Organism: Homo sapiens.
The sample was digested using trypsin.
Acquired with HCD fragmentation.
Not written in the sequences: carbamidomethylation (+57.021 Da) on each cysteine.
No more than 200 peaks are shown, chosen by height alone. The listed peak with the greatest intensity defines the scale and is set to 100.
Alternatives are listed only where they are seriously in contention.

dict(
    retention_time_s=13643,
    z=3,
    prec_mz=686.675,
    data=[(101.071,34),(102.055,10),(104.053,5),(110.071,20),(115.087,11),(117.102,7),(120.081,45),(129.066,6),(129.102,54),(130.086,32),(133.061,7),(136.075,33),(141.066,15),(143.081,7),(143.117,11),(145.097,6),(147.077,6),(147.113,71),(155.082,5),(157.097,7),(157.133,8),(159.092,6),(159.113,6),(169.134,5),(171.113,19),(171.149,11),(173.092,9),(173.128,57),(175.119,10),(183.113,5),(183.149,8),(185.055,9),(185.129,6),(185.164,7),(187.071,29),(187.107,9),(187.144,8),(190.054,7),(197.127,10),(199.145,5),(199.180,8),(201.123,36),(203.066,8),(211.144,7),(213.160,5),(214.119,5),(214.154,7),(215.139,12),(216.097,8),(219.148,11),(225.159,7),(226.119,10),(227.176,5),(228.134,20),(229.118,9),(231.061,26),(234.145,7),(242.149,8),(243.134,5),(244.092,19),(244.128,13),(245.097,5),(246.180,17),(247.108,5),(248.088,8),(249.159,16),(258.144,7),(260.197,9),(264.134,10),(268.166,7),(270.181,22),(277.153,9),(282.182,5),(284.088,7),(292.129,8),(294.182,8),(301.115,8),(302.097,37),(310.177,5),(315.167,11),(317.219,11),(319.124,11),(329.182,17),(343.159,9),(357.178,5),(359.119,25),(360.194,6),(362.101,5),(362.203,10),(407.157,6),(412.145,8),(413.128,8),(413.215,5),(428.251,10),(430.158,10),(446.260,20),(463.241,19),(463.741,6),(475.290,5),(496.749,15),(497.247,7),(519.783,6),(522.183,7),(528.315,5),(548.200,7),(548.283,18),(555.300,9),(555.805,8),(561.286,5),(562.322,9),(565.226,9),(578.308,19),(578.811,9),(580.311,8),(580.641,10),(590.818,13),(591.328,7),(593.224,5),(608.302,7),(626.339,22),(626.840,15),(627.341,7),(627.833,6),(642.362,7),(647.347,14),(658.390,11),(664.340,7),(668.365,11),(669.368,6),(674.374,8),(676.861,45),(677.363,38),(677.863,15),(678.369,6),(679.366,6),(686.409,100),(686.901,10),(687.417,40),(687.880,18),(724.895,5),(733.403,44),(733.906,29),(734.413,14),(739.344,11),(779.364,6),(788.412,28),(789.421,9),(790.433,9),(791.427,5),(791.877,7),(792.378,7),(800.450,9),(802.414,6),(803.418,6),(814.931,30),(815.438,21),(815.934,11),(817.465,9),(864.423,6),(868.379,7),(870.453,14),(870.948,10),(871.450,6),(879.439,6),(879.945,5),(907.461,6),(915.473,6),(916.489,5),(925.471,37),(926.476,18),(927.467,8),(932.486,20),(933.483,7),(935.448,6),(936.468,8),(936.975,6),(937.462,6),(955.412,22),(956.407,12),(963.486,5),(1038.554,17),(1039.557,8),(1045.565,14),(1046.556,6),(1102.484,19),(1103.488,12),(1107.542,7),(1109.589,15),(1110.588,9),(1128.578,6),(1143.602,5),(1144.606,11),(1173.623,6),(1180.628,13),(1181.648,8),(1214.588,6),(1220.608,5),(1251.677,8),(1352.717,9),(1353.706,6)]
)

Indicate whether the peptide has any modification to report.
Yes. To report: deamidation on N2.

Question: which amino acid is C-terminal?
K, that is, lysine.

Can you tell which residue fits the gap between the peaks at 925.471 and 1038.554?
The gap is 113.083, which matches leucine or isoleucine (L/I), residue mass 113.084.

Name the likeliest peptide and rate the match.
  AN(deam)DQYLTAAALHNLDEAVK	99%

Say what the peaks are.
m/z 147.11: y1
m/z 246.18: y2
m/z 317.22: y3
m/z 159.11: y3^2
m/z 446.26: y4
m/z 561.29: y5
m/z 674.37: y6
m/z 788.41: y7
m/z 925.47: y8
m/z 463.24: y8^2
m/z 1038.55: y9
m/z 519.78: y9^2
m/z 1109.59: y10
m/z 555.30: y10^2
m/z 1180.63: y11
m/z 590.82: y11^2
m/z 1251.68: y12
m/z 626.34: y12^2
m/z 1352.72: y13
m/z 676.86: y13^2
m/z 733.40: y14^2
m/z 814.93: y15^2
m/z 936.47: y17^2
m/z 187.07: b2
m/z 302.10: b3
m/z 430.16: b4
m/z 593.22: b5
m/z 129.10: y1-18
m/z 130.09: y1-17
m/z 428.25: y4-18
m/z 907.46: y8-18
m/z 724.90: y14-17^2
m/z 870.45: y16-17^2
m/z 927.47: y17-18^2
m/z 284.09: b3-18
m/z 412.15: b4-18
m/z 413.13: b4-17
m/z 565.23: a5
m/z 115.09: internal-AA-28
m/z 143.08: internal-AA
m/z 143.12: internal-AV-28
m/z 145.10: internal-TA-28
m/z 155.08: internal-TA-18
m/z 157.13: internal-AL-28
m/z 171.11: internal-AV
m/z 173.09: internal-TA
m/z 185.13: internal-AL
m/z 187.14: internal-LT-28
m/z 197.13: internal-LT-18
m/z 201.12: internal-LD-28
m/z 203.07: internal-N(deam)D-28
m/z 214.12: internal-AAA
m/z 215.14: internal-LT
m/z 216.10: internal-DQ-28
m/z 226.12: internal-TAA-18
m/z 228.13: internal-NL
m/z 229.12: internal-LD
m/z 231.06: internal-N(deam)D
m/z 244.09: internal-DQ
m/z 244.13: internal-TAA
m/z 249.16: internal-YL-28
m/z 264.13: internal-QY-28
m/z 277.15: internal-YL
m/z 292.13: internal-QY
m/z 315.17: internal-TAAA
m/z 343.16: internal-NLD
m/z 359.12: internal-N(deam)DQ
m/z 407.16: internal-DQY
m/z 522.18: internal-N(deam)DQY
m/z 101.07: immonium Q
m/z 102.06: immonium E
m/z 110.07: immonium H
m/z 136.08: immonium Y
m/z 245.10: internal-DQ iso1
m/z 463.74: y8^2 iso1
m/z 555.81: y10^2 iso1
m/z 626.84: y12^2 iso1
m/z 627.34: y12^2 iso2
m/z 677.36: y13^2 iso1
m/z 677.86: y13^2 iso2
m/z 678.37: y13^2 iso3
m/z 733.91: y14^2 iso1
m/z 734.41: y14^2 iso2
m/z 789.42: y7 iso1
m/z 815.44: y15^2 iso1
m/z 815.93: y15^2 iso2
m/z 870.95: y16-17^2 iso1
m/z 871.45: y16-17^2 iso2
m/z 926.48: y8 iso1
m/z 936.98: y17^2 iso1
m/z 1039.56: y9 iso1
m/z 1110.59: y10 iso1

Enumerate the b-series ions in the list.
b2, b3, b4 and b5.